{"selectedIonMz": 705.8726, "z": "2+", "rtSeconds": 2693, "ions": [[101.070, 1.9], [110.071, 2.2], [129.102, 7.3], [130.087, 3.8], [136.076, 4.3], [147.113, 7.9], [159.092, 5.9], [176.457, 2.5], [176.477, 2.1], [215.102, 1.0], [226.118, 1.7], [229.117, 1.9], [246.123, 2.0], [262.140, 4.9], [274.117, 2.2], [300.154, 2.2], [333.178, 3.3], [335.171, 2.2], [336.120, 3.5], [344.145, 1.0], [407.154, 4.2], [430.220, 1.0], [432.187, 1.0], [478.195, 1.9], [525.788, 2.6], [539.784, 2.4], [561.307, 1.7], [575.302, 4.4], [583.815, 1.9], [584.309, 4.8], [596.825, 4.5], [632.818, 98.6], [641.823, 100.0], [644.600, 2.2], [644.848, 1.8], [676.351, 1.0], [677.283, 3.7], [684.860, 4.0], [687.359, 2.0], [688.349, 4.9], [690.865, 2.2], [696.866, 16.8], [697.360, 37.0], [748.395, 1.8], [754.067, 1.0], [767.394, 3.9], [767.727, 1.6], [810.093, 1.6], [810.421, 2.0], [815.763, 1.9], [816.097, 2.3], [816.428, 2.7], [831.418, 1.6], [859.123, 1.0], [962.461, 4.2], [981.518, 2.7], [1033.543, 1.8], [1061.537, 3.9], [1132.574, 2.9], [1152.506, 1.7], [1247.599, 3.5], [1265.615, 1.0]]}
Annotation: 632.82 [b10++]; 697.36 [precursor-NH3++]; 696.87 [precursor-H2O++]; 147.11 [y1]; 129.10 [y1-H2O]; 159.09 [immonium W]; 262.14 [y2]; 575.30 [b9++]; 136.08 [immonium Y]; 962.46 [b7-NH3]; 1061.54 [b8-NH3]; 130.09 [y1-NH3]; 1247.60 [b10-NH3]; 333.18 [y3]; 1132.57 [b9-NH3]; 981.52 [y8]; 539.78 [b8++]; 274.12 [b2]; 246.12 [a2]; 831.42 [b6-NH3]; 430.22 [b3]
Proposed sequence: SWRVRYMVADK
P(correct): 0.99
Calculated monoisotopic mass: 1409.7238 Da
Error: +4.9 ppm
Matched intensity: 54%
Neutral mass: 1409.731 Da

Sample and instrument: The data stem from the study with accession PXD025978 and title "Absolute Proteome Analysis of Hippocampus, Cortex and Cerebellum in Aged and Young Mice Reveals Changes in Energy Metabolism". Taxonomy: Mus musculus. Experimental condition: strain: C57BL/10J; extract: SDS lysate, MED FASP LysC and trypsin digest. Digestion enzyme: trypsin. MS instrument: Q Exactive HF | fragmentation: HCD.